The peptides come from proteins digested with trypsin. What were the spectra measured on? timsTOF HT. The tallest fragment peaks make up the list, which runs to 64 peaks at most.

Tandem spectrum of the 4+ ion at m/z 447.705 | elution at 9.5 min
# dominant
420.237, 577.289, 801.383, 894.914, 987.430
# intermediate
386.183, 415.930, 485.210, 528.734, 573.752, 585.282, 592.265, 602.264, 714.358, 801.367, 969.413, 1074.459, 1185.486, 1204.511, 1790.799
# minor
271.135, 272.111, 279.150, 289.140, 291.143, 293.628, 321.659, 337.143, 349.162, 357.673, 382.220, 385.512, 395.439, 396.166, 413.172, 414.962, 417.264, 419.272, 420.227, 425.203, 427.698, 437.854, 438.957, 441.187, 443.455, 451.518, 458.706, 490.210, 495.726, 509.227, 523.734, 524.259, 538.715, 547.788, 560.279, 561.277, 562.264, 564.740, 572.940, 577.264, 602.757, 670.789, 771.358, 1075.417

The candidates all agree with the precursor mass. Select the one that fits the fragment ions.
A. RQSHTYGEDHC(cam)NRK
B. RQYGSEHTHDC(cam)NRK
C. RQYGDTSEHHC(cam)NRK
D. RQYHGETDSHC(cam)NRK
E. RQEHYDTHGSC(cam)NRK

D fits best. Matched b and y ions per candidate: 5 for A, 3 for B, 6 for C, 16 for D and 4 for E.

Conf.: high, 99%
Explained peaks:
321.659	b5^2
349.162	y5-NH3^2
357.673	y5^2
386.183	b6^2
417.264	y3
420.237	a3
427.698	b7-H2O^2
443.455	parent-NH3^4
458.706	y7^2
485.210	b8-H2O^2
509.227	y8^2
528.734	b9-H2O^2
564.740	y9-H2O^2
573.752	y9^2
577.289	y4
585.282	b4
602.264	y10^2
670.789	y11^2
714.358	y5
771.358	b6
801.383	y6
969.413	b8-H2O
987.430	b8
1074.459	b9
1185.486	y10-H2O